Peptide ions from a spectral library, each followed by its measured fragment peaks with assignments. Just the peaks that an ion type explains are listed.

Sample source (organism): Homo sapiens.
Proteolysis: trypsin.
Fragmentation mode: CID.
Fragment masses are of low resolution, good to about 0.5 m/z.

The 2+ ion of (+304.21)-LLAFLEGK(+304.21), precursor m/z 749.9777
[390.30, 20] a1 | [418.31, 77] b1 | [451.36, 70] y1 | [452.35, 18] y1 13C | [508.41, 100] y2 |
[531.42, 63] b2 | [532.30, 17] b2 13C | [602.48, 100] b3 | [603.33, 16] b3 13C | [619.42, 13] y3-H2O |
[637.39, 57] y3 | [721.49, 22] a4 | [731.60, 26] b4-H2O | [740.98, 47] parent-H2O^2 | [862.48, 72] b5 |
[897.55, 60] y5 | [898.51, 12] y5 13C | [968.64, 54] y6 | [969.55, 19] y6 13C | [991.68, 60] b6 |
[992.56, 16] b6 13C | [1048.60, 19] b7 | [1081.69, 65] y7 | [1082.63, 20] y7 13C
Est. probability: 0.99

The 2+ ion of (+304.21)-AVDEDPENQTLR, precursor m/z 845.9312
[376.27, 7] b1 | [475.31, 5] b2 | [590.32, 22] b3 | [591.34, 3] b3 13C | [631.30, 15] y5 |
[632.16, 4] y5 13C | [691.34, 2] a4 | [719.31, 7] b4 | [760.27, 2] y6 | [834.39, 89] b5 |
[835.39, 18] b5 13C | [857.37, 100] y7 | [972.49, 5] y8 | [1060.49, 8] b7 | [1084.44, 3] y9-NH3 |
[1101.46, 11] y9 | [1102.52, 3] y9 13C | [1216.47, 5] y10 | [1315.53, 5] y11
Est. probability: 0.99

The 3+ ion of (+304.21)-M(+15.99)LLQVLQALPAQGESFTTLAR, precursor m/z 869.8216
[453.28, 17] b5^2 | [460.23, 2] y4 | [509.88, 13] b6^2 | [561.32, 5] y5 | [565.36, 3] b2 |
[609.36, 100] b8^2 | [639.29, 18] y12^2 | [665.90, 16] b9^2 | [678.48, 5] b3 | [708.44, 3] y6 |
[806.50, 9] b4 | [807.31, 3] b4 13C | [842.49, 2] b13^2 | [852.40, 16] y16^2 | [905.58, 10] b5 |
[924.46, 3] y8 | [981.53, 11] y9 | [982.56, 4] y9 13C | [1000.62, 2] b6-H2O | [1018.63, 6] b6 |
[1019.58, 2] b6 13C | [1109.62, 2] y10 | [1110.53, 2] y10 13C | [1146.71, 3] b7 | [1172.68, 3] b19-H2O^2 |
[1181.70, 3] b19^2 | [1217.78, 9] b8 | [1260.66, 2] y12-NH3 | [1277.69, 67] y12 | [1278.71, 51] y12 13C |
[1330.88, 20] b9 | [1331.82, 15] b9 13C | [1390.79, 3] y13
Est. probability: 0.99

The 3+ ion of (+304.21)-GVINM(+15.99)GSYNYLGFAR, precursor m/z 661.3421
[246.17, 37] y2 | [393.27, 25] y3 | [450.24, 100] y4 | [461.26, 22] b2 | [490.28, 43] b7^2 |
[502.24, 9] y8^2 | [563.36, 95] y5 | [564.36, 32] y5 13C | [574.49, 80] y10^2 or b3 | [628.74, 18] b9^2 |
[647.76, 12] y11^2 | [688.42, 37] b4 | [689.38, 15] b4 13C | [704.79, 13] y12^2 | [710.36, 86] b10^2 |
[726.41, 37] y6 | [727.41, 21] y6 13C | [766.85, 30] b11^2 | [795.37, 30] b12^2 | [835.46, 20] b5 |
[836.45, 8] b5 13C | [840.46, 53] y7 | [841.41, 29] y7 13C | [868.89, 24] b13^2 | [904.45, 17] b14^2 |
[979.52, 9] b7 | [1003.53, 44] y8 | [1004.54, 30] y8 13C | [1090.59, 10] y9 | [1147.61, 20] y10 |
[1148.59, 14] y10 13C
Est. probability: 0.99

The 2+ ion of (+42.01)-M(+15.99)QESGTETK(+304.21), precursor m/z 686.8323
[447.22, 8] b3 | [451.35, 30] y1 | [516.12, 2] b4-H2O | [552.42, 47] y2 | [553.28, 3] y2 13C |
[573.23, 5] b5-H2O | [592.35, 21] y8^2 | [663.44, 5] y3-H2O | [674.24, 5] b6-H2O | [677.86, 100] parent-H2O^2 |
[681.42, 5] y3 | [782.44, 2] y4 | [803.27, 23] b7-H2O | [821.30, 9] b7 | [839.51, 11] y5 |
[904.39, 6] b8-H2O | [922.42, 18] b8 | [923.43, 2] b8 13C | [926.63, 13] y6 | [927.47, 4] y6 13C
Est. probability: 0.99